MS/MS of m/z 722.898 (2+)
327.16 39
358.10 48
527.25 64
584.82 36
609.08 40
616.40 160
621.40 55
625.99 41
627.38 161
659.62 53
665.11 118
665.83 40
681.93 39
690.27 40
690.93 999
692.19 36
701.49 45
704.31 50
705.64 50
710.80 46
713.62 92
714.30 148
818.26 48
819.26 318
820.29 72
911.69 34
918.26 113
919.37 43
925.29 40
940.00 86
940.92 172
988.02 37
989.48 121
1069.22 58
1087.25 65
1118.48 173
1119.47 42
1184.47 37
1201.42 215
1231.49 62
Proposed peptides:
1. NVLEAVKM(+15.99)SVNPK | 0.99
PTMs: oxidation on M8
Chemical formula: C62H109N17O20S
Theoretical neutral mass: 1443.7756 Da
Intensity explained: 66%
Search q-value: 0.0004
Precursor neutral mass: 1443.781 Da
Stretches of unproven order: M8-V10, P12-K13
Peak labels: 358.10 y3 +NPK; 690.93 y6 +M(+15.99)SV; 819.26 y7 +K; 918.26 y8 +V; 989.48 y9 +A; 1118.48 y10 +E; 1231.49 y11 +L; 616.40 y11²⁺; 665.83 y12²⁺ +V; 327.16 b3 +NVL; 625.99 b6 +EAV; 1087.25 b10; 1201.42 b11 +N; 609.08 b6-NH3; 1184.47 b11-NH3; 713.62 precursor-H2O²⁺; 820.29 y7+i; 919.37 y8+i; 1119.47 y10+i

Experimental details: The sample comes from Trichococcus patagoniensis. Experimental condition: strain: DSM 18806T; material: cells; treatment: growth at 0 °C; extract: French press lysate, in-gel tryptic digest; fraction: gel slice c. Cleaved with trypsin. Instrument = LTQ Orbitrap; fragmentation = CID. Fragment tolerance: 0.5 m/z.